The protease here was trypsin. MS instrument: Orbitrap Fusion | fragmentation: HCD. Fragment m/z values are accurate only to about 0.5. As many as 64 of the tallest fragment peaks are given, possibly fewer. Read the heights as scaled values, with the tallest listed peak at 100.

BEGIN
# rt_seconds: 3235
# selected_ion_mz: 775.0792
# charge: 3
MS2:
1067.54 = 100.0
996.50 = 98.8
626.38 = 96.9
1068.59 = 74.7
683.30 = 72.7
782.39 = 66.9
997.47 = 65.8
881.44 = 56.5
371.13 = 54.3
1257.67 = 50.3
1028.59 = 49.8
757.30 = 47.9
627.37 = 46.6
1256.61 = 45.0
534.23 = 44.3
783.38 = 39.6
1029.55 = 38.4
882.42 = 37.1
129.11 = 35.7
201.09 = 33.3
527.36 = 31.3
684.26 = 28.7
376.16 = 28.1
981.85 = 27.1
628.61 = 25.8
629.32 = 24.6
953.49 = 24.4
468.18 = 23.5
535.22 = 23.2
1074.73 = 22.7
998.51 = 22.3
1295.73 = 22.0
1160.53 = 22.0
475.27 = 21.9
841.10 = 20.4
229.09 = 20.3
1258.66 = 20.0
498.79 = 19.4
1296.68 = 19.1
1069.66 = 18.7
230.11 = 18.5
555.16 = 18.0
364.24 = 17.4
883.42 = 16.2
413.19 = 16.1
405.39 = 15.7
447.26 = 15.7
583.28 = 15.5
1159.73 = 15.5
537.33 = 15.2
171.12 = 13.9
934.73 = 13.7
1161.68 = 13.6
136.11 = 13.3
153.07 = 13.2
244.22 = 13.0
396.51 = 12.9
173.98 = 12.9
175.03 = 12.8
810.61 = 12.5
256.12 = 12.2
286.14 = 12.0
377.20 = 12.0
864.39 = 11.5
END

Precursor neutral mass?
Take the m/z, subtract 1.00728, multiply what remains by 3, and you get 2322.216 Da.

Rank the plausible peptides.
RVVISAPSADAPMFVVGVNHEK - high

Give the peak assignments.
129.11	a1 or y1-H2O
256.12	b2
413.19	y3
468.18	b4
498.79	b10^2+
527.36	y4
534.23	b11^2+
537.33	b5-H2O
583.28	b12^2+
626.38	b6 or y5
629.32	y11^2+
683.30	y6
684.26	y6 isotope
757.30	y14^2+
782.39	y7
783.38	y7 isotope
864.39	y8-NH3 or b9-NH3
881.44	y8
882.42	y8 isotope
996.50	b10
997.47	b10 isotope
1028.59	y9
1029.55	y9 isotope
1067.54	b11
1068.59	b11 isotope
1256.61	y11
1295.73	b13
1296.68	b13 isotope

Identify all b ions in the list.
b2, b4, b10, b11, b12 and b13.